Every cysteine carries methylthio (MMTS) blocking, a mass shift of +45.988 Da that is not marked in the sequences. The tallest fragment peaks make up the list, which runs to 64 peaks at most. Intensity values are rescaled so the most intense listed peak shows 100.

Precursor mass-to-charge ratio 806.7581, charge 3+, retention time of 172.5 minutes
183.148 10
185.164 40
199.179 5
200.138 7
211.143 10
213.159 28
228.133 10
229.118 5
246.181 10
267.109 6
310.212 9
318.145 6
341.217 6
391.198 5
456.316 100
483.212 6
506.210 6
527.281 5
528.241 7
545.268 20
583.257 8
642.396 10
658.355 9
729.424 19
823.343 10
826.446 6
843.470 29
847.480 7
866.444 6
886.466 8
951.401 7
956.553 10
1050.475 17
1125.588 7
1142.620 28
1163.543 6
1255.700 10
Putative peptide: VLCGSPGYINLLDALNSWPLVK - 0.99
PTMs: only the fixed ones; Precursor error: +1.6 ppm; Bond coverage: 12 of 21; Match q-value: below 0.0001; Source protein: Bifunctional purine biosynthesis protein ADE17 (ADE17, P38009); Position in protein: 230-251; Observed mass: 2417.252 Da; Stretches of unproven order: V1-L2, C3-S5, P6-Y8, I9-N10, D13-A14, P19-L20, V21-K22
Fragment assignments:
183.148,internal PL-CO
185.164,a2
200.138,internal IN-CO
211.143,internal PL
213.159,b2
228.133,internal IN
229.118,internal LD
246.181,y2
310.212,internal PLV
318.145,internal PGY
341.217,internal INL
391.198,internal YIN
456.316,y4
506.210,b5
545.268,internal PGYIN
642.396,y5
658.355,internal PGYINL
729.424,y6
823.343,b8
826.446,y7-NH3
843.470,y7
956.553,y8
1050.475,b10
1125.588,y10-NH3
1142.620,y10
1163.543,b11
1255.700,y11

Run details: Sampled organism(s): Saccharomyces cerevisiae. Yeast grown in YPD to mid-log phase and lysed by cryogrinding with NEM. Lysate was native or urea-denatured, then pulled down with OtUBD or control resin and eluted with glycine pH 2.5. Proteins were MMTS-alkylated, trypsin-digested and analysed by LC-MS/MS on a Q Exactive. Conditions of this sample: material: whole cell lysate, affinity pulldown eluate; medium: YPD; time: mid-exponential phase. Proteins were cut into peptides with trypsin. The experiment used Q Exactive as its mass spectrometer.